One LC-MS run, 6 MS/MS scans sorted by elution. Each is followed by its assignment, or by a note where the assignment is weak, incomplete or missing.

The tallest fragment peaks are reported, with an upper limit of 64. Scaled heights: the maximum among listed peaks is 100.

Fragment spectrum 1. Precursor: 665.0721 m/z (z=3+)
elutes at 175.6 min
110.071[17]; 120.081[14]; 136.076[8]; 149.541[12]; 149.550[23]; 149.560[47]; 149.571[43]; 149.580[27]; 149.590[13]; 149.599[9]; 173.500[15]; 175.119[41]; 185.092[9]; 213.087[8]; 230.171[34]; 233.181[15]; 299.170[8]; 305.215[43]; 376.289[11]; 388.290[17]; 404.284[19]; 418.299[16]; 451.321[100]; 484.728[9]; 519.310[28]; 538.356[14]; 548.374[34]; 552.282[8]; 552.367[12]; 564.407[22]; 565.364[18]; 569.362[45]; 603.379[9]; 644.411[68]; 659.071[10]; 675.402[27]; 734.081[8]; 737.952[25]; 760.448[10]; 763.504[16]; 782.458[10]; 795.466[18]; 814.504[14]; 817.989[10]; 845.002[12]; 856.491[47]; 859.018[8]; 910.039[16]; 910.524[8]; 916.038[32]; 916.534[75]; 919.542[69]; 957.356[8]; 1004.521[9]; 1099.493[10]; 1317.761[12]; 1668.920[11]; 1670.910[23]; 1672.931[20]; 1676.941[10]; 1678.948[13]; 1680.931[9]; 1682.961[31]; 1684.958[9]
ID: [+304.2071]-VDVSK[+304.2071]PDLTAALR
Probability: 0.99
Protein match: Vimentin (Vim, P20152)
Residues: 258-270
Measured neutral mass: 1992.194 Da
Peptide ends: one end was not made by the enzyme
Ion assignments: [(175.119, "y1"), (644.411, "y6"), (856.491, "y8"), (737.952, "y11++"), (795.466, "y12++"), (404.284, "b1"), (519.310, "b2"), (569.362, "b5++"), (675.402, "b7++"), (817.989, "b10++"), (910.039, "b12++"), (376.289, "a1"), (659.071, "precursor-H2O+++"), (305.215, "cleaved tag")]

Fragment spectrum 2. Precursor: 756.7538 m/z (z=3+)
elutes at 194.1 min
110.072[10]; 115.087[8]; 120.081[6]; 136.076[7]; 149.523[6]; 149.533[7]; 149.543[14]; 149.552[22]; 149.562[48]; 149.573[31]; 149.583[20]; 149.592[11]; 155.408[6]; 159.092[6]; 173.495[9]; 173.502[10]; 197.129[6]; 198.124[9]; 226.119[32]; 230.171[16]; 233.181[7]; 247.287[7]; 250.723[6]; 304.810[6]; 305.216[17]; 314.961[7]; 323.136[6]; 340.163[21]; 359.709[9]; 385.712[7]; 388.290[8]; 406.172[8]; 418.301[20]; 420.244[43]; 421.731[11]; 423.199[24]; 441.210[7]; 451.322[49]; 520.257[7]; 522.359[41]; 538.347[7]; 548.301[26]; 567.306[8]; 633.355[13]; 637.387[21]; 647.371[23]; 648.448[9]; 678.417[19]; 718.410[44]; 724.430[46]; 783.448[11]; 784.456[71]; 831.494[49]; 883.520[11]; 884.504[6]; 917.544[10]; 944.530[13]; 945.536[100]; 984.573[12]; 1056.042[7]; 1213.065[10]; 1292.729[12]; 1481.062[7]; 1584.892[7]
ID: [+304.2071]-N[+0.9840]QVALNPQNTVFDAK[+304.2071]
Probability: 0.98
Measured neutral mass: 2267.240 Da
Ion assignments: [(451.322, "y1"), (522.359, "y2"), (637.387, "y3"), (784.456, "y4"), (883.520, "y5"), (984.573, "y6"), (420.244, "b1"), (548.301, "b2"), (647.371, "b3"), (718.410, "b4"), (831.494, "b5"), (945.536, "b6"), (917.544, "a6"), (198.124, "PQ-CO internal"), (226.119, "PQ internal"), (340.163, "NPQ internal"), (441.210, "PQNT internal"), (120.081, "immonium F"), (305.216, "cleaved tag")]

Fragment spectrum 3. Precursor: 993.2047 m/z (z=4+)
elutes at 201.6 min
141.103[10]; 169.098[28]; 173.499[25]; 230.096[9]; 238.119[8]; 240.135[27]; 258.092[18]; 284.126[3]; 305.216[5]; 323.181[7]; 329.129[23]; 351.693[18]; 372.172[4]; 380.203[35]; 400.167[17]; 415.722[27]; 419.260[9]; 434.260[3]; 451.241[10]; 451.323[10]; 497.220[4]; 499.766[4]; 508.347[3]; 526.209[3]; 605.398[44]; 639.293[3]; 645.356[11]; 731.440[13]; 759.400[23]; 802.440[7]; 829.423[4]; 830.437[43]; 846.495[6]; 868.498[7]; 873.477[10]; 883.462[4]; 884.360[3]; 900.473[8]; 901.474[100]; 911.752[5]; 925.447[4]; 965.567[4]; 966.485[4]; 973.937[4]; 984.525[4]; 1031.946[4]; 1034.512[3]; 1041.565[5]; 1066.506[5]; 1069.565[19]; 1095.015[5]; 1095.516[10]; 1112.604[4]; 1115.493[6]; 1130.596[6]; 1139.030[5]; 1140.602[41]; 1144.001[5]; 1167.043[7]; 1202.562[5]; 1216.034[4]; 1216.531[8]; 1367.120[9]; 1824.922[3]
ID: [+304.2071]-GGPEGGAAPAAPC[+57.0215]AAGSGPADTEMEEVFDHGS[+79.9663]PGK[+304.2071]
Probability: 0.98
Protein match: SWI/SNF-related matrix-associated actin-dependent regulator of chromatin subfamily A member 5 (Smarca5, Q91ZW3)
Residues: 34-68
Measured neutral mass: 3968.790 Da
Ion assignments: [(451.323, "y1"), (508.347, "y2"), (605.398, "y3"), (829.423, "y5"), (966.485, "y6"), (973.937, "y14++"), (1115.493, "y17++"), (1144.001, "y18++"), (1216.034, "y20++"), (419.260, "b2"), (645.356, "b4"), (759.400, "b6"), (830.437, "b7"), (901.474, "b8"), (1069.565, "b10"), (1140.602, "b11"), (731.440, "y5-H3PO4"), (868.498, "y6-H3PO4"), (1130.596, "y8-H3PO4"), (1066.506, "y17-H3PO4++"), (1095.015, "y18-H3PO4++"), (1167.043, "y20-H3PO4++"), (1202.562, "y21-H3PO4++"), (883.462, "b8-H2O"), (802.440, "a7"), (873.477, "a8"), (1041.565, "a10"), (1112.604, "a11"), (141.103, "AP-CO internal"), (169.098, "AP internal"), (230.096, "PC[+57.0215]-CO internal"), (240.135, "AAP internal"), (258.092, "PC[+57.0215] internal"), (284.126, "GPE internal"), (329.129, "APC[+57.0215] internal"), (400.167, "FDH internal"), (497.220, "PAAPC[+57.0215] internal"), (305.216, "cleaved tag"), (1095.516, "y18-H3PO4++ iso1"), (1216.531, "y20++ iso1")]

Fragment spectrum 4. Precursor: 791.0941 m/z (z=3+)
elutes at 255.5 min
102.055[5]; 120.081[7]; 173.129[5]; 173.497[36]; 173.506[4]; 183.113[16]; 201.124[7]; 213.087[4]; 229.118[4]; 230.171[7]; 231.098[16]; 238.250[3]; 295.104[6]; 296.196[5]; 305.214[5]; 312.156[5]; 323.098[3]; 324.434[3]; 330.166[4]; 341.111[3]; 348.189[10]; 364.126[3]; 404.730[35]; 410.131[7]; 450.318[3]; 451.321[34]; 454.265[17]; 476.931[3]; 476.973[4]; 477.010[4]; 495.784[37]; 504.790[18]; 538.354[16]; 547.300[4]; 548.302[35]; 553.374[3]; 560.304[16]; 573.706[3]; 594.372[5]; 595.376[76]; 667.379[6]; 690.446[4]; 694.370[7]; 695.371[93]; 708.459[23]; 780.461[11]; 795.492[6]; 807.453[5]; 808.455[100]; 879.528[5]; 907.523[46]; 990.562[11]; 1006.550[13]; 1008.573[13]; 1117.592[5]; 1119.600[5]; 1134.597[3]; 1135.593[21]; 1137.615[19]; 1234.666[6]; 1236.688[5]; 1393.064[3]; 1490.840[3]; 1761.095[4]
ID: [+304.2071]-GADFLVTEVEN[-17.0265]GGSLGSK[+304.2071]
Probability: 0.70
Could also be: anything else 0.30
Measured neutral mass: 2370.260 Da
Ion assignments: [(451.321, "y1"), (538.354, "y2"), (595.376, "y3"), (708.459, "y4"), (795.492, "y5"), (1006.550, "y8"), (1135.593, "y9"), (1234.666, "y10"), (548.302, "b3"), (695.371, "b4"), (808.455, "b5"), (907.523, "b6"), (1008.573, "b7"), (1137.615, "b8"), (1236.688, "b9"), (690.446, "y4-H2O"), (1117.592, "y9-H2O"), (990.562, "b7-H2O"), (1119.600, "b8-H2O"), (667.379, "a4"), (780.461, "a5"), (879.528, "a6"), (173.129, "VT-CO internal"), (183.113, "VT-H2O internal"), (201.124, "VT internal"), (213.087, "TE-H2O internal"), (229.118, "EV internal"), (231.098, "TE internal"), (312.156, "VTE-H2O internal"), (330.166, "VTE internal"), (341.111, "EN[-17.0265]GG internal"), (102.055, "immonium E"), (120.081, "immonium F"), (305.214, "cleaved tag")]

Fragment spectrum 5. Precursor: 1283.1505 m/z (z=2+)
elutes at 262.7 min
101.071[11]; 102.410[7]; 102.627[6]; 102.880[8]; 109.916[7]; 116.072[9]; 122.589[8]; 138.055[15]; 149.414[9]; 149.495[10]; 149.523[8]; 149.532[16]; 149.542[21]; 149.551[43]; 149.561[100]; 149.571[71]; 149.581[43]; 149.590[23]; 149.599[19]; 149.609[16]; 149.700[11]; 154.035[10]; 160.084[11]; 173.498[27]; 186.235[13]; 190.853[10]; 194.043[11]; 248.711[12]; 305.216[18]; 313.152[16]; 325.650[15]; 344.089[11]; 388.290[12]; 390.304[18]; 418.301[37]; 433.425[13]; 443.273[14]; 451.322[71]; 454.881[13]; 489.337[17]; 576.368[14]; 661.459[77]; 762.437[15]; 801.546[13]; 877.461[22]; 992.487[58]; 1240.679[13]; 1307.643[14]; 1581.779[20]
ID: [+304.2071]-LASGEDDPFASDFSC[+57.0215]PIK[+304.2071] picked at isotope +1
Probability: 0.99
Measured neutral mass: 2564.286 Da (M+1 peak)
Ion assignments: [(451.322, "y1"), (661.459, "y3"), (418.301, "b1"), (489.337, "b2"), (576.368, "b3"), (762.437, "b5"), (877.461, "b6"), (992.487, "b7"), (1307.643, "b10"), (390.304, "a1"), (305.216, "cleaved tag")]

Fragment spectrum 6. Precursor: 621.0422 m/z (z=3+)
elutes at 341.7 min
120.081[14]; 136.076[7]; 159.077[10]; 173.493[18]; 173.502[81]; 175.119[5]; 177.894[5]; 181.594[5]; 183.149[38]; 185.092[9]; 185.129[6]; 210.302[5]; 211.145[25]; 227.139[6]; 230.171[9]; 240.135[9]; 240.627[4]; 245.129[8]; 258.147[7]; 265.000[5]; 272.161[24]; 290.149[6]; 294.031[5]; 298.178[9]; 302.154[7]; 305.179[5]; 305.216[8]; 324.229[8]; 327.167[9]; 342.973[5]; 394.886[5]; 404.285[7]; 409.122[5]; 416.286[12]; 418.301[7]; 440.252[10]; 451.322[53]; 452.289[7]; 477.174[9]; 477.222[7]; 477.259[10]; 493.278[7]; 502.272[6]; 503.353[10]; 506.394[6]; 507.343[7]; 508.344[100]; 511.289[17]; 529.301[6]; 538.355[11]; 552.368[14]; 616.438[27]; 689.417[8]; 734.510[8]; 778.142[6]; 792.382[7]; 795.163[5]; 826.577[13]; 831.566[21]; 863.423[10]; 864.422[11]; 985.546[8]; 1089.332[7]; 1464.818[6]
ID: SALASVIMGLSPILGK[+304.2071]
Probability: 0.90
Protein match: Serine/threonine-protein phosphatase 2A 65 kDa regulatory subunit A alpha isoform (Ppp2r1a, Q76MZ3)
Residues: 343-358
Measured neutral mass: 1860.105 Da
Ion assignments: [(451.322, "y1"), (508.344, "y2"), (734.510, "y4"), (831.566, "y5"), (416.286, "y5++"), (159.077, "b2"), (272.161, "b3"), (529.301, "b6"), (507.343, "y7-H2O++"), (511.289, "b6-H2O"), (240.135, "ASV-H2O internal"), (258.147, "ASV internal"), (298.178, "LSP internal"), (302.154, "IMG internal"), (324.229, "PIL internal"), (305.216, "cleaved tag")]

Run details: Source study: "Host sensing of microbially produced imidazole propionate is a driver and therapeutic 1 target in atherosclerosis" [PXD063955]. The sample was sourced from Mus musculus. Cleavage enzyme: trypsin. The measurements used Orbitrap Fusion as the mass spectrometer and HCD for fragmentation.